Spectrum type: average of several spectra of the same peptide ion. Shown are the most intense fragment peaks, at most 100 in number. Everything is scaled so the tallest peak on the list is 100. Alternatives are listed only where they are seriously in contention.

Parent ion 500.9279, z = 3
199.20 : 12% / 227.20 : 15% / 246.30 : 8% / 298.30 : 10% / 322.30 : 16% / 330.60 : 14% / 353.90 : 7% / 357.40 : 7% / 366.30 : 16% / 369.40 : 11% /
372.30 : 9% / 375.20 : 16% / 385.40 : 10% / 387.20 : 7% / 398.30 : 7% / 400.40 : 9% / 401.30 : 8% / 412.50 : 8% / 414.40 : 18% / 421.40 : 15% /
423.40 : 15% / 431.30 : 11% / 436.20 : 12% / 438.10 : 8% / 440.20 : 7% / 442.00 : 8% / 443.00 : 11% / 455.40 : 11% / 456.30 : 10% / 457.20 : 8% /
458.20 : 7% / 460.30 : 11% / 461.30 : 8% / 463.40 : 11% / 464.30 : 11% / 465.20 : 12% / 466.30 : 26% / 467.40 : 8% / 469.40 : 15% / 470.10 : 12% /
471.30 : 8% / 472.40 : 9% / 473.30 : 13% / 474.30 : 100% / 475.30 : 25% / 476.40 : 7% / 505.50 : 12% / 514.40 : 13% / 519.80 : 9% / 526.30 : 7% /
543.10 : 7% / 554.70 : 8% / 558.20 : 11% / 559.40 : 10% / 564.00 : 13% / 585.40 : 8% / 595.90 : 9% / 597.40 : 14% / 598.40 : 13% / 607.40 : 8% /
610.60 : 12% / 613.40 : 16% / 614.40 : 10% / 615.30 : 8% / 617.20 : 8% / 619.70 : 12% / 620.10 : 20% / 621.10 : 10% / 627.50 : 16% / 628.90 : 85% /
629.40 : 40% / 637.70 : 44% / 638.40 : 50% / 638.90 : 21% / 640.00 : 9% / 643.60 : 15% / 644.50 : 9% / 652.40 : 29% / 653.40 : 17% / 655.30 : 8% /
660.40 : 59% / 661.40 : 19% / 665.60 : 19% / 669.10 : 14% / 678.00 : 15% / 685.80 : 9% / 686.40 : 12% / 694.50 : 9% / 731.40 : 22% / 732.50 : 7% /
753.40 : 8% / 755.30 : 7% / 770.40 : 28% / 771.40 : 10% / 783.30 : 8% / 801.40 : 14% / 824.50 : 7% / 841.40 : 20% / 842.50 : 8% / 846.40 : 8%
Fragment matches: y2 +VK = 246.30; y3 +E = 375.20; y4 +V = 474.30; y5 +W = 660.40; y6 +A = 731.40; y7 +D = 846.40; y12²⁺ = 637.70; y13²⁺ +I = 694.50; b2 +II = 227.20; b3 +A = 298.30; b7 = 655.30; b8 +D = 770.40; b9 +A = 841.40; b9²⁺ = 421.40; b10²⁺ +W = 514.40; b11²⁺ +V = 564.00; b13²⁺ +EV = 678.00; b5-H2O = 466.30; b8-NH3 = 753.40; a2 = 199.20; b5-H2O 13C = 467.40; y4 13C = 475.30; y5 13C = 661.40; y6 13C = 732.50; b8 13C = 771.40; b9 13C = 842.50
Candidates, best first:
#1 IIAADNGDAWVEVK (confidence 99%)
Modified residues: none
Bonds covered: 10 of 13
From protein: Chaperone protein DnaK (dnaK, P0A6Y8)

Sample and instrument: Sample source (organism): Escherichia coli. MS2 fragmentation method: CID. Fragments were measured at unit resolution, so match them within 0.5 m/z.